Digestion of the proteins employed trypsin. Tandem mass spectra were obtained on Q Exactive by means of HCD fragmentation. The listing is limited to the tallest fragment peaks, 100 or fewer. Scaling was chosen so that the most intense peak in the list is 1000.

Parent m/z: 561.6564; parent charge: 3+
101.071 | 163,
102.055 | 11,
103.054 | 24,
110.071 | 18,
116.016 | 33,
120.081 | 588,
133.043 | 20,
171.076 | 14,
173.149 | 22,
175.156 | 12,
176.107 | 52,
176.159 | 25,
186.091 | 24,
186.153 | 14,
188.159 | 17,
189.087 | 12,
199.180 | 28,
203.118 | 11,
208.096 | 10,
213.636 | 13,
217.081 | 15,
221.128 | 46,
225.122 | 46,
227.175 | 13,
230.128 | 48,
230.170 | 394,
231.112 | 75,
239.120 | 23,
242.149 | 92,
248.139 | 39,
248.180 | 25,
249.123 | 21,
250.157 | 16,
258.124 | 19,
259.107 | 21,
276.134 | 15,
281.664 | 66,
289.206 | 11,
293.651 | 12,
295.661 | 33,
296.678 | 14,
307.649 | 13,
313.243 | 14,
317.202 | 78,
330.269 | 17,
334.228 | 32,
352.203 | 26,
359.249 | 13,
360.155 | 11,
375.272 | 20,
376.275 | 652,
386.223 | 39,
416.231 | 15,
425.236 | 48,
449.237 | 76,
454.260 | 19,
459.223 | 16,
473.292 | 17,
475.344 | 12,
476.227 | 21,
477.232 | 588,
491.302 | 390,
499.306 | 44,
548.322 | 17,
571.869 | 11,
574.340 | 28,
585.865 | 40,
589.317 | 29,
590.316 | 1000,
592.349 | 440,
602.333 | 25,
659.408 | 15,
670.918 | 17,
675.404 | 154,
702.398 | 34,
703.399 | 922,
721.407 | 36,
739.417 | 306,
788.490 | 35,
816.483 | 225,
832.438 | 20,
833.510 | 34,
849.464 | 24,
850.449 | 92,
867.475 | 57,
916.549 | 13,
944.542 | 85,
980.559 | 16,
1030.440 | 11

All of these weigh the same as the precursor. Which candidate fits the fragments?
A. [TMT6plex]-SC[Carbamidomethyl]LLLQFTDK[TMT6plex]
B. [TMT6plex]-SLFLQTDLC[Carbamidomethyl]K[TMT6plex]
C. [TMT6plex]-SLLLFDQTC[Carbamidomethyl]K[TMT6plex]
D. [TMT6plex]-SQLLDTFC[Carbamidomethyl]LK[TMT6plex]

Answer A: [TMT6plex]-SC[Carbamidomethyl]LLLQFTDK[TMT6plex].

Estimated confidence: very high
Assignments:
- y1, 376.275
- y2, 491.302
- y3, 592.349
- y3^2, 296.678
- y4, 739.417
- y5, 867.475
- y6, 980.559
- b1, 317.202
- b2, 477.232
- b3, 590.316
- b4, 703.399
- b5, 816.483
- b6, 944.542
- y1-17, 359.249
- y2-18, 473.292
- y3-18, 574.340
- y4-18, 721.407
- y5-18, 849.464
- y5-17, 850.449
- y5-18^2, 425.236
- b2-18, 459.223
- a1, 289.206
- a2, 449.237
- a4, 675.404
- a5, 788.490
- a6, 916.549
- int(TD-28), 189.087
- int(LL-28), 199.180
- int(TD), 217.081
- int(FT-28), 221.128
- int(LL), 227.175
- int(FT-18), 231.112
- int(LQ), 242.149
- int(QF-28), 248.139
- int(FT), 249.123
- int(QF), 276.134
- immonium Q, 101.071
- immonium F, 120.081
- immonium C(cam), 133.043
- tag ion, 230.170